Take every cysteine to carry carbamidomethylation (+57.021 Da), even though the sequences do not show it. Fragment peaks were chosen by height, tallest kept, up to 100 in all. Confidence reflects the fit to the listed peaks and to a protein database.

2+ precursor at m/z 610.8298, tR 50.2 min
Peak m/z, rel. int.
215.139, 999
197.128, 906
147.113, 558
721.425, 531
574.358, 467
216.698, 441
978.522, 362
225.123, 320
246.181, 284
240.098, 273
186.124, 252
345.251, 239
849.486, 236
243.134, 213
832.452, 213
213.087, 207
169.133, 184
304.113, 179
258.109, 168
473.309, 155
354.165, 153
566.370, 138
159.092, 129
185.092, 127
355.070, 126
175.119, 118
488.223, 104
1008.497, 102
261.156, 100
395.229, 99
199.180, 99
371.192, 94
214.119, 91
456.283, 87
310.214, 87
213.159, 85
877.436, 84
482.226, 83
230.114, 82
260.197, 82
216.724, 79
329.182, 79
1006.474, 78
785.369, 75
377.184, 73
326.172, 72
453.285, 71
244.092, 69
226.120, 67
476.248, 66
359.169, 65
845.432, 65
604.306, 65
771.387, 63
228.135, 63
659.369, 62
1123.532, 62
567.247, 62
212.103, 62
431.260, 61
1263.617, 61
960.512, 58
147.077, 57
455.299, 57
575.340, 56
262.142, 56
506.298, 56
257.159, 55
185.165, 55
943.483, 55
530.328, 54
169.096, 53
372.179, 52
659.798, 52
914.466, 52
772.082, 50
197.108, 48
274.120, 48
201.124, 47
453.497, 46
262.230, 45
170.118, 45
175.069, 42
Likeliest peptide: ELEQFTQVVK [almost certain]
Mods: none
Monoisotopic mass: 1219.6449 Da
Matched intensity: 51%
Bonds covered: 8 of 9
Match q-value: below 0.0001
Protein's organism: Bos taurus
Precursor neutral mass: 1219.645 Da
Peak annotations:
215.139  a2+
147.113  y1+
721.425  y6+
574.358  y5+
978.522  y8+
225.123  b2-H2O+
246.181  y2+
240.098  int EQ-H2O
345.251  y3+
849.486  y7+
243.134  b2+
832.452  y7-NH3+
258.109  int EQ
473.309  y4+
354.165  b3-H2O+
371.192  int LEQ
456.283  y4-NH3+
482.226  b4-H2O+
230.114  int TQ
329.182  int TQV
377.184  int QFT
476.248  int FTQV
228.135  int QV
212.103  int TQ-H2O
960.512  y8-H2O+
455.299  y4-H2O+
372.179  b3+

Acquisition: The specimen is from Bos taurus. Sample details: material: anterior pituitary; time: 21 weeks of age. The protein sample was treated with trypsin for digestion. MS2 spectra: HCD, acquired on Q Exactive HF.